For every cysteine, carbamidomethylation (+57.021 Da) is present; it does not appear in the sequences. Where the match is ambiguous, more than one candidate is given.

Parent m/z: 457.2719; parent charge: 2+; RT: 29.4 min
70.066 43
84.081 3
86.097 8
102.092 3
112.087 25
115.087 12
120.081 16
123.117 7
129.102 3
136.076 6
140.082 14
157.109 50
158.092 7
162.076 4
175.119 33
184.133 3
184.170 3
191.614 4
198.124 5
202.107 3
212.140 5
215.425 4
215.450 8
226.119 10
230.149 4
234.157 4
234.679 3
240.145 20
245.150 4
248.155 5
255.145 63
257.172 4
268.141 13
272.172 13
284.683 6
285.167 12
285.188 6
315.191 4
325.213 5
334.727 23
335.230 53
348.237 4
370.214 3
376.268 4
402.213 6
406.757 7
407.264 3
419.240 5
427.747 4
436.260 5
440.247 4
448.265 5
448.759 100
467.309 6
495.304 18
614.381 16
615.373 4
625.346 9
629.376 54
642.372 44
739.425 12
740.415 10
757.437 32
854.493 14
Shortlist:
1) RQPLFPR, probable, 95%
Modifications: none; Calculated monoisotopic mass: 912.5294 Da; Mass error: -0.1 ppm; Bond coverage: 5 of 6; Source protein: Exodeoxyribonuclease 1 (EXO1, P39875); Protein positions: 595-601; Organism: Saccharomyces cerevisiae; Cleavage: one end was not made by the enzyme; Order not shown by the fragments: P3-L4
Peak annotations:
* 70.066 = immonium P
* 86.097 = immonium L/I
* 112.087 = immonium R-NH3
* 120.081 = immonium F
* 157.109 = y1-H2O
* 158.092 = y1-NH3
* 175.119 = y1
* 198.124 = QP-CO internal
* 226.119 = QP internal
* 248.155 = b4^2+
* 255.145 = y2-NH3
* 257.172 = a2
* 268.141 = b2-NH3
* 272.172 = y2
* 285.167 = b2
* 315.191 = y5^2+
* 370.214 = b6^2+
* 402.213 = y3-NH3
* 419.240 = y3
* 448.265 = precursor-H2O^2+
* 448.759 = precursor-NH3^2+
* 467.309 = a4
* 495.304 = b4
* 614.381 = a5
* 625.346 = b5-NH3
* 629.376 = y5
* 642.372 = b5
* 739.425 = b6
* 740.415 = y6-NH3
* 757.437 = y6

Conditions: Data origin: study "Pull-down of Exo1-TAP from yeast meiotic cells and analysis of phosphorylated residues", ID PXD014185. The analysed material came from Saccharomyces cerevisiae. Sample conditions: strain: VBD2070; material: meiotic cells; genotype: ndt80 deletion, Exo1-TAP, inducible CDC5; treatment: CDC5 induction; time: 8 h 15 min in meiosis (1 h 15 min after CDC5 induction); medium: sporulation medium; extract: Exo1-TAP pull-down, excised gel band. The digesting enzyme was trypsin. MS instrument: Q Exactive HF-X | fragmentation: HCD.